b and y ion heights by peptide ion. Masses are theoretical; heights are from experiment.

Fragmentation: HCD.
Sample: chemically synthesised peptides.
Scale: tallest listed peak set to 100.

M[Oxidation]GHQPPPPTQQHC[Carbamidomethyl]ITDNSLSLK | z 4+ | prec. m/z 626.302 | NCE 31
mz:147.1128 int:9 "y1"
mz:235.5945 int:11 "b4^2"
mz:260.1969 int:5 "y2"
mz:284.1208 int:51 "b5^2"
mz:332.6472 int:71 "b6^2"
mz:342.1230 int:11 "b3"
mz:347.2289 int:19 "y3"
mz:381.1736 int:9 "b7^2"
mz:460.3130 int:3 "y4"
mz:470.1816 int:60 "b4"
mz:567.2344 int:68 "b5"
mz:644.3217 int:4 "y11^2"
mz:661.3879 int:14 "y6"
mz:664.2872 int:13 "b6"
mz:772.3803 int:11 "y13^2"
mz:776.4149 int:10 "y7"
mz:822.9041 int:16 "y14^2"
mz:871.4305 int:100 "y15^2"
mz:877.4625 int:22 "y8"
mz:919.9569 int:58 "y16^2"
mz:968.4833 int:3 "y17^2"
mz:990.5466 int:9 "y9"
mz:1150.5773 int:14 "y10"
mz:1287.6361 int:11 "y11"

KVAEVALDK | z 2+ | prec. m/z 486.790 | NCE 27
mz:147.1128 int:13 "y1"
mz:228.1707 int:10 "b2"
mz:262.1397 int:13 "y2"
mz:299.2078 int:2 "b3"
mz:375.2238 int:7 "y3"
mz:422.7424 int:1 "y8^2"
mz:428.2504 int:2 "b4"
mz:446.2609 int:9 "y4"
mz:527.3188 int:5 "b5"
mz:545.3293 int:9 "y5"
mz:598.3559 int:5 "b6"
mz:674.3719 int:9 "y6"
mz:711.4399 int:7 "b7"
mz:745.4091 int:100 "y7"
mz:826.4669 int:13 "b8"
mz:844.4775 int:59 "y8"

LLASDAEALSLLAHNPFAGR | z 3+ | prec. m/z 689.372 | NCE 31
mz:175.1190 int:2 "y1"
mz:227.1754 int:56 "b2"
mz:232.1404 int:3 "y2"
mz:298.2125 int:9 "b3"
mz:303.1775 int:2 "y3"
mz:385.2445 int:2 "b4"
mz:399.7039 int:2 "y7^2"
mz:435.2225 int:1 "y8^2"
mz:491.7645 int:2 "y9^2"
mz:500.2715 int:1 "b5"
mz:547.2987 int:15 "y5"
mz:548.3065 int:7 "y10^2"
mz:591.8226 int:7 "y11^2"
mz:648.3646 int:8 "y12^2"
mz:661.3416 int:14 "y6"
mz:683.8831 int:17 "y13^2"
mz:700.3512 int:1 "b7"
mz:748.4044 int:13 "y14^2"
mz:771.3883 int:1 "b8"
mz:783.9230 int:17 "y15^2"
mz:798.4006 int:17 "y7"
mz:841.4365 int:16 "y16^2"
mz:869.4377 int:20 "y8"
mz:884.4724 int:2 "b9"
mz:884.9525 int:38 "y17^2"
mz:920.4710 int:100 "y18^2"
mz:971.5044 int:2 "b10"
mz:977.0131 int:11 "y19^2"
mz:982.5217 int:13 "y9"
mz:1095.6058 int:6 "y10"
mz:1182.6378 int:13 "y11"
mz:1295.7219 int:5 "y12"
mz:1366.7590 int:3 "y13"

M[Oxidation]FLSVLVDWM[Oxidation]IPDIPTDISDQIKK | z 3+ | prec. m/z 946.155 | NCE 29
mz:147.1128 int:2 "y1"
mz:295.1111 int:7 "b2"
mz:408.1952 int:14 "b3"
mz:516.3504 int:1 "y4"
mz:572.8140 int:5 "y10^2"
mz:594.2956 int:2 "b5"
mz:718.4094 int:3 "y6"
mz:735.3959 int:6 "y13^2"
mz:806.4481 int:2 "b7"
mz:831.4935 int:2 "y7"
mz:921.4750 int:4 "b8"
mz:946.5204 int:100 "y8"
mz:958.4953 int:2 "y16^2"
mz:1047.5681 int:2 "y9"
mz:1107.5543 int:2 "b9"
mz:1122.0851 int:3 "y19^2"
mz:1144.6208 int:20 "y10"
mz:1215.1353 int:3 "y21^2"
mz:1254.5897 int:3 "b10"
mz:1257.7048 int:4 "y11"
mz:1469.7845 int:22 "y13"
mz:1582.8687 int:3 "y14"

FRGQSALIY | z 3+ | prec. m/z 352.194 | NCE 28
mz:182.0812 int:91 "y1"
mz:245.1321 int:2 "b4^2"
mz:295.1652 int:21 "y2"
mz:324.1666 int:83 "b6^2"
mz:380.7086 int:60 "b7^2"
mz:408.2493 int:1 "y3"
mz:437.2507 int:2 "b8^2"
mz:489.2568 int:6 "b4"
mz:647.3260 int:100 "b6"
mz:760.4100 int:23 "b7"

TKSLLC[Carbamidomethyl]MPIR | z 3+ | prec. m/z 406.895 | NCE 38
mz:159.0946 int:10 "b3^2"
mz:175.1190 int:71 "y1"
mz:193.1315 int:11 "y3^2"
mz:230.1499 int:9 "b2"
mz:272.1787 int:3 "b5^2"
mz:288.2030 int:21 "y2"
mz:317.1819 int:5 "b3"
mz:385.2558 int:100 "y3"
mz:430.2660 int:11 "b4"
mz:516.2963 int:27 "y4"
mz:543.3501 int:5 "b5"
mz:676.3269 int:17 "y5"
mz:789.4109 int:2 "y6"

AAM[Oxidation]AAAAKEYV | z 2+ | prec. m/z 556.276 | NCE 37
mz:118.0863 int:26 "y1"
mz:143.0815 int:45 "b2"
mz:281.1496 int:29 "y2"
mz:290.1169 int:100 "b3"
mz:361.1540 int:37 "b4"
mz:410.1922 int:4 "y3"
mz:432.1911 int:23 "b5"
mz:485.2391 int:3 "y9^2"
mz:503.2282 int:13 "b6"
mz:538.2871 int:31 "y4"
mz:574.2654 int:7 "b7"
mz:609.3243 int:19 "y5"
mz:680.3614 int:17 "y6"
mz:702.3604 int:1 "b8"
mz:751.3985 int:15 "y7"
mz:822.4356 int:14 "y8"
mz:831.4029 int:11 "b9"
mz:969.4710 int:1 "y9"
mz:994.4662 int:1 "b10"

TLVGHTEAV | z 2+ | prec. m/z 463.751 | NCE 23
mz:118.0863 int:14 "y1"
mz:189.1234 int:10 "y2"
mz:215.1390 int:48 "b2"
mz:314.2074 int:3 "b3"
mz:318.1660 int:1 "y3"
mz:356.6848 int:3 "y7^2"
mz:369.6927 int:3 "b7^2"
mz:405.2112 int:7 "b8^2"
mz:413.2269 int:3 "y8^2"
mz:419.2137 int:1 "y4"
mz:508.2878 int:1 "b5"
mz:556.2725 int:3 "y5"
mz:609.3355 int:1 "b6"
mz:613.2940 int:20 "y6"
mz:712.3624 int:100 "y7"
mz:738.3781 int:12 "b7"
mz:809.4152 int:26 "b8"
mz:825.4465 int:4 "y8"

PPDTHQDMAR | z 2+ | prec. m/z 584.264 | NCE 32
mz:377.1966 int:6 "y3"
mz:429.6980 int:10 "y7^2"
mz:487.2114 int:8 "y8^2"
mz:535.7378 int:100 "y9^2"
mz:620.2820 int:7 "y5"
mz:757.3410 int:7 "y6"
mz:858.3887 int:10 "y7"
mz:973.4156 int:8 "y8"
mz:1070.4684 int:19 "y9"

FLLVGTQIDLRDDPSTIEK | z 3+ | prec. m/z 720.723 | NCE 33
mz:147.1128 int:26 "y1"
mz:261.1598 int:100 "b2"
mz:276.1554 int:15 "y2"
mz:374.2438 int:28 "b3"
mz:389.2395 int:7 "y3"
mz:490.2871 int:6 "y4"
mz:587.3091 int:17 "y10^2"
mz:644.8226 int:4 "y11^2"
mz:674.3719 int:58 "y6"
mz:765.3939 int:5 "y13^2"
mz:789.3989 int:4 "y7"
mz:815.9178 int:9 "y14^2"
mz:844.4285 int:81 "y15^2"
mz:893.9627 int:57 "y16^2"
mz:950.5048 int:49 "y17^2"
mz:1007.5282 int:5 "b18^2"
mz:1173.6110 int:9 "y10"
mz:1288.6379 int:5 "y11"
mz:1401.7220 int:5 "y12"

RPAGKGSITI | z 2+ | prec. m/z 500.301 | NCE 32
mz:132.1019 int:26 "y1"
mz:233.1496 int:100 "y2"
mz:325.1983 int:10 "b3"
mz:327.6877 int:21 "b7^2"
mz:384.2298 int:36 "b8^2"
mz:434.7536 int:37 "b9^2"
mz:510.3147 int:21 "b5"
mz:567.3362 int:19 "b6"
mz:654.3682 int:38 "b7"
mz:767.4523 int:76 "b8"
mz:868.4999 int:16 "b9"

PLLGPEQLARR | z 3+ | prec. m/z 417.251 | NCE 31
mz:175.1190 int:10 "y1"
mz:211.1441 int:16 "b2"
mz:322.2036 int:5 "y5^2"
mz:324.2282 int:1 "b3"
mz:435.2512 int:11 "y7^2"
mz:463.7620 int:40 "y8^2"
mz:520.3040 int:100 "y9^2"
mz:576.8460 int:48 "y10^2"

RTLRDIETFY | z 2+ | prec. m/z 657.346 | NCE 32
mz:182.0812 int:64 "y1"
mz:321.6877 int:100 "b5^2"
mz:329.1496 int:30 "y2"
mz:371.2401 int:5 "b3"
mz:378.2298 int:5 "b6^2"
mz:430.1973 int:8 "y3"
mz:442.7511 int:45 "b7^2"
mz:493.2749 int:34 "b8^2"
mz:566.8091 int:29 "b9^2"
mz:642.3682 int:10 "b5"
mz:672.3239 int:7 "y5"
mz:1056.5360 int:8 "y8"
mz:1157.5837 int:13 "y9"